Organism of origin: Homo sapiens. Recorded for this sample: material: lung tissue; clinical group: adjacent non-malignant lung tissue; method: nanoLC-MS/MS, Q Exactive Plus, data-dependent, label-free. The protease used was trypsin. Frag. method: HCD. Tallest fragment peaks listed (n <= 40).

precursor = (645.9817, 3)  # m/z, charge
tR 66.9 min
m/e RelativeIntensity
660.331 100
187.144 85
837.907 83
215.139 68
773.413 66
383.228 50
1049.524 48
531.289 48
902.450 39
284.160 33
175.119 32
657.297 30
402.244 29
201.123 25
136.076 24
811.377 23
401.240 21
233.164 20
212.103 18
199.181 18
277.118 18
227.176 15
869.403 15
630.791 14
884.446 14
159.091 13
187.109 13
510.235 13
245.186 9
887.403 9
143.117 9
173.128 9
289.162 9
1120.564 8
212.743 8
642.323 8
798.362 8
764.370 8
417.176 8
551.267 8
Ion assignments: 175.119 -> y1 +R | 289.162 -> y2 +N | 402.244 -> y3 +L | 531.289 -> y4 +E | 660.331 -> y5 +E | 773.413 -> y6 +I | 902.450 -> y7 +E | 1049.524 -> y8 +F | 1120.564 -> y9 +A | 215.139 -> b2 +TL | 887.403 -> b9 | 642.323 -> y5-H2O | 884.446 -> y7-H2O | 798.362 -> b8-H2O | 869.403 -> b9-H2O | 187.144 -> a2 | 277.118 -> internal FE
Possible sequences:
- TLAGEN[Deamidated]QTAFEIEELNR (0.65)
- TLAGENQ[Deamidated]TAFEIEELNR (0.35)
The doubt is over which residue is modified.
Observed mass: 1934.923 Da